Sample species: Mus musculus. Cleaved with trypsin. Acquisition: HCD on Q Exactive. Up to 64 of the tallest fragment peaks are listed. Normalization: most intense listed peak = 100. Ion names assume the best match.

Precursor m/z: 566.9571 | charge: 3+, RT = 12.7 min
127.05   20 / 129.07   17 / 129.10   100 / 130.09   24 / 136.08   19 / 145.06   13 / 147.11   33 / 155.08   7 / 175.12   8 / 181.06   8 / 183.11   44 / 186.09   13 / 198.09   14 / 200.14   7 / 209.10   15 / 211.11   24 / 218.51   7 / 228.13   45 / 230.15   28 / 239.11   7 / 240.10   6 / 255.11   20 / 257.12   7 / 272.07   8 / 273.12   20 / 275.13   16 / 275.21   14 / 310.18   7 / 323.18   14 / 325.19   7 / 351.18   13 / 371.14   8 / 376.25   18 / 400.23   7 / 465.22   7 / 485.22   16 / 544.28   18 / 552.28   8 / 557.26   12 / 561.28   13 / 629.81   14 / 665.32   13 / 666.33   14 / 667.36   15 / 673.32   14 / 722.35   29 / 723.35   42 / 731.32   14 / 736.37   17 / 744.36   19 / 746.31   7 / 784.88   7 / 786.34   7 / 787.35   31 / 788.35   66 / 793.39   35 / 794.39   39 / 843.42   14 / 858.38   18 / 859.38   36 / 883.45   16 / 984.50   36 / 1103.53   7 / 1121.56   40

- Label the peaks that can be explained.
  y1 at 147.11 | y2 at 275.21 | y3 at 376.25 | y7 at 883.45 | y8 at 984.50 | y9 at 1121.56 | y9^2+ at 561.28 | y10^2+ at 629.81 | y11^2+ at 665.32 | y13^2+ at 736.37 | y14^2+ at 793.39 | b2 at 228.13 | y1-18 at 129.10 | y1-17 at 130.09 | y5-18^2+ at 325.19 | y9-18 at 1103.53 | y9-18^2+ at 552.28 | y14-17^2+ at 784.88 | b2-17 at 211.11 | a2 at 200.14 | NAA internal at 257.12 | AAAH internal at 351.18 | imm Y at 136.08

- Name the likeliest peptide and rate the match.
  LNAAAHHTSEYQTKK (confidence 0.99)